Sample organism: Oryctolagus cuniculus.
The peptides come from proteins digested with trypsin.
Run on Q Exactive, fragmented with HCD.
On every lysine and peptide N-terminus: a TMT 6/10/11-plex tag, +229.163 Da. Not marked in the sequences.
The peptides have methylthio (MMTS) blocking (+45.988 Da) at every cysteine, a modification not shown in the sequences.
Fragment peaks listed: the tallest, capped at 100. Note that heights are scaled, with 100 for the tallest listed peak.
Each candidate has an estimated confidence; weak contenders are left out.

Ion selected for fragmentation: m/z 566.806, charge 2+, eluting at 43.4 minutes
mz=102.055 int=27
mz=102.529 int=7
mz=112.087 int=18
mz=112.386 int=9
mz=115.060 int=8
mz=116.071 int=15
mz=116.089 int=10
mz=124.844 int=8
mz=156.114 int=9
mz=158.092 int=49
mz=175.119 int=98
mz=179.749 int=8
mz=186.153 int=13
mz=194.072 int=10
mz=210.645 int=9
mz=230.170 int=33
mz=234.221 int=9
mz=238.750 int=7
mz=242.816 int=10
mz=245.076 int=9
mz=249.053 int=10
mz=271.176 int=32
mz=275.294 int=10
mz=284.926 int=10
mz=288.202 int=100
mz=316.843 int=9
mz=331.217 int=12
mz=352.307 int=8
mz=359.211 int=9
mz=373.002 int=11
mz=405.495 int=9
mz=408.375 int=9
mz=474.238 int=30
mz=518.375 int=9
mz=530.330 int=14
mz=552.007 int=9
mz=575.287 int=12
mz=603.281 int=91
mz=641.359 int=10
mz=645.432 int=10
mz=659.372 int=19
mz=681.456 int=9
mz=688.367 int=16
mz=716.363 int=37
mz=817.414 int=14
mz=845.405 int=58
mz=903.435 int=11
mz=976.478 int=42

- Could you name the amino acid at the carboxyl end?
  Residue: arginine (R).

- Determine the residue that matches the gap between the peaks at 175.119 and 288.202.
  For a gap of 113.083, the match is leucine or isoleucine (L/I), with residue mass 113.084.

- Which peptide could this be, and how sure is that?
  EDELELR, firm, 99%

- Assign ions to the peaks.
  y1	175.12
y2	288.20
y4	530.33
y5	659.37
b1	359.21
b2	474.24
b3	603.28
b4	716.36
b5	845.41
y1-17	158.09
y2-17	271.18
y5-18	641.36
a1	331.22
a3	575.29
a4	688.37
a5	817.41
int DE	245.08
immonium E	102.06
immonium R-17	112.09
tag ion	230.17

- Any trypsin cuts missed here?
  No, none.

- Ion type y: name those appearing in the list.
  y1, y2, y4 and y5.

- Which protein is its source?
  Sorbin and SH3 domain containing 2 (SORBS2, A0A5F9DU28), residues 1187 to 1193 (not unique: other genes encoding it, 2).

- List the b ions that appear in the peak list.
  b1, b2, b3, b4 and b5.